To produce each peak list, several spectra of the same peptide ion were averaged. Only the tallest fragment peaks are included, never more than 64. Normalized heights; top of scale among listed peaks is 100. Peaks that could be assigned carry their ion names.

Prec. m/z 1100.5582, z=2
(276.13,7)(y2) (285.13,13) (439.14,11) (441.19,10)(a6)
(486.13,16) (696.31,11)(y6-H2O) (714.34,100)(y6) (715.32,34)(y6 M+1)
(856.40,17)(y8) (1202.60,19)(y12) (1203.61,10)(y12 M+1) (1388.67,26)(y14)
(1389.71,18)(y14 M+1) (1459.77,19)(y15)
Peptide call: ALAAAANSAAGESSTAAAPVLEEK
Confidence: probable
Alternatives: none close
PTMs: none
Molecular formula: C92H154N26O36
Calculated monoisotopic mass: 2199.1019 Da
Matched intensity: 87%
Bonds covered: 6 of 23
Order not shown by the fragments: A1-A9, G11-E12, S13-A16, P19-E22, E23-K24

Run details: The sample was prepared from Zea mays. Fragmentation: HCD. Fragment tolerance: 0.5 m/z.